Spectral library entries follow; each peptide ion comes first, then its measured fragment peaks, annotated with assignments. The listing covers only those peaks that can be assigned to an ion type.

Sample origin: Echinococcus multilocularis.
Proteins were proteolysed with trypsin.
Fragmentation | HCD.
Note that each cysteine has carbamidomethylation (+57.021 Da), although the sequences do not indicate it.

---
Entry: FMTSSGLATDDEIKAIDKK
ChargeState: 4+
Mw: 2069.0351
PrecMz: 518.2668
x: [147.11,251.12,257.20,275.21,279.11,332.11,360.10,390.23,428.25,461.15,530.31,535.29,556.35,574.36,587.82,593.24,611.25,638.34,664.85,673.86,702.45]
RelativeIntensity: [88,54,21,100,19,24,28,20,19,25,17,16,16,30,33,17,22,44,26,39,32]
ion: ["y1","a2","y2-H2O","y2","b2","internal-TDD","internal-DDE","y3","internal-KAID","internal-TDDE","y9²⁺","y15³⁺","y5-H2O","y5","y10²⁺","b6-H2O","b6","y11²⁺","y12-H2O²⁺","y12²⁺","y6"]
Confidence: confident

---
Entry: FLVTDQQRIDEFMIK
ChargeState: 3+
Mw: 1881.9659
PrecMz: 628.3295
x: [130.09,147.11,173.13,185.17,201.12,213.16,233.16,242.19,260.20,261.16,391.24,538.31,654.34,667.35,711.85,762.38,811.91,868.45,868.94]
RelativeIntensity: [25,33,4,6,6,3,100,5,25,39,9,6,10,5,7,21,39,6,5]
ion: ["y1-NH3","y1","internal-VT-CO","internal-LV-CO","internal-VT","internal-LV","a2","y2-H2O","y2","b2","y3","y4","y10²⁺","y5","y11²⁺","y12²⁺","y13²⁺","y14²⁺","b14²⁺"]
Confidence: confident